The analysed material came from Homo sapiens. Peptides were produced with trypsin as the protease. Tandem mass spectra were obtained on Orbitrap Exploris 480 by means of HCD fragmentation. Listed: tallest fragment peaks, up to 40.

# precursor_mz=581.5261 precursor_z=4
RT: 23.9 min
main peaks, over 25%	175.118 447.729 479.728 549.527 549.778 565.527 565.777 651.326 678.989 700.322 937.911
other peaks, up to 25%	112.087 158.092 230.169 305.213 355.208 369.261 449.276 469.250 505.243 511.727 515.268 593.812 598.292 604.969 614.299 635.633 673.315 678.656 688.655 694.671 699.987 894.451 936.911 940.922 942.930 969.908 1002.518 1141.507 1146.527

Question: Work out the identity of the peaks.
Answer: 175.12: y(1) +R, 511.73: y(8)(2+), 369.26: b(1)(2+) +(tmtpro)-K(tmtpro), 449.28: b(2)(2+) +C(cam), 593.81: b(4)(2+) +C(cam)E, 651.33: b(5)(2+) +D, 635.63: b(10)(3+), 158.09: y(1)-NH3, 355.21: y(3)-CH4SO, 469.25: y(4)-CH4SO, 598.29: y(5)-CH4SO, 479.73: y(8)-CH4SO(2+), 565.53: precursor-CH4SO(4+), 112.09: Imm-R-NH3, 305.21: cleaved tag, 565.78: precursor-CH4SO(4+) 13C

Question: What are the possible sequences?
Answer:
  (tmtpro)-K(tmtpro)C(cam)C(cam)EDGM(ox)RENPM(ox)R	99%

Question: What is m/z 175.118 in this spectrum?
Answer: What appears at m/z 175.118 is y(1), namely the last residue (R), charge 1+.